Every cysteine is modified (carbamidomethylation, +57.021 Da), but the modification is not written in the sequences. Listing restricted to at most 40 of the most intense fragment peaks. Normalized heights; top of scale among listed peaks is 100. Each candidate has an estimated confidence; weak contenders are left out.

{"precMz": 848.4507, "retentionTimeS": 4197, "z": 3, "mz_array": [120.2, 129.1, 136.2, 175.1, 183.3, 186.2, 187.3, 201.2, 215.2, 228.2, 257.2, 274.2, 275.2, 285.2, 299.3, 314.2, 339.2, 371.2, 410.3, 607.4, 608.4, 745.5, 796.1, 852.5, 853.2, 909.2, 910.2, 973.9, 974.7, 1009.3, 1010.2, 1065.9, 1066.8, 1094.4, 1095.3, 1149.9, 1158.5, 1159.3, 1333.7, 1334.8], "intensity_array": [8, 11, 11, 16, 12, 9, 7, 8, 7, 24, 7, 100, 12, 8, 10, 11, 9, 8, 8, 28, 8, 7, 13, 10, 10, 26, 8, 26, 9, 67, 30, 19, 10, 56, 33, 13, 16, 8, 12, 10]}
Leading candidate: GAVQGIAELITRPGLMNVDFADVR isolated at M+1 [uncertain]; GAVQ[+0.9840]GIAELITRPGLMNVDFADVR [outside chance]; GAVQGIAELITRPGLMN[+0.9840]VDFADVR [outside chance]
Precursor neutral mass: 2542.330 Da (M+1 peak)
Peak labels under the best match: {"imm(F)": 120.2, "b2+": 129.1, "y1+": 175.1, "b3+": 228.2, "y2-NH3+": 257.2, "y2+": 274.2, "b7++": 299.3, "b4-NH3+": 339.2, "y3-H2O+": 371.2, "y5+": 607.4, "y5+ isotope": 608.4, "y13++": 745.5, "y14++": 796.1, "y15++ or b17-H2O++": 852.5, "y16++": 909.2, "y17++": 973.9, "y18++": 1009.3, "y19++": 1065.9, "y20++": 1094.4, "y21++": 1158.5, "y12+": 1333.7, "y12+ isotope": 1334.8}

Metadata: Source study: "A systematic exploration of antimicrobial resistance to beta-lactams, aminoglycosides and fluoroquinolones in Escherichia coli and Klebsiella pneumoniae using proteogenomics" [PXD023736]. The sample was obtained from Escherichia coli. Sample conditions: material: cell pellet; medium: Mueller-Hinton II broth; time: overnight culture. Digest: trypsin. Setup: Orbitrap Fusion Lumos, HCD. MS2 resolution: low (0.5 m/z tolerance).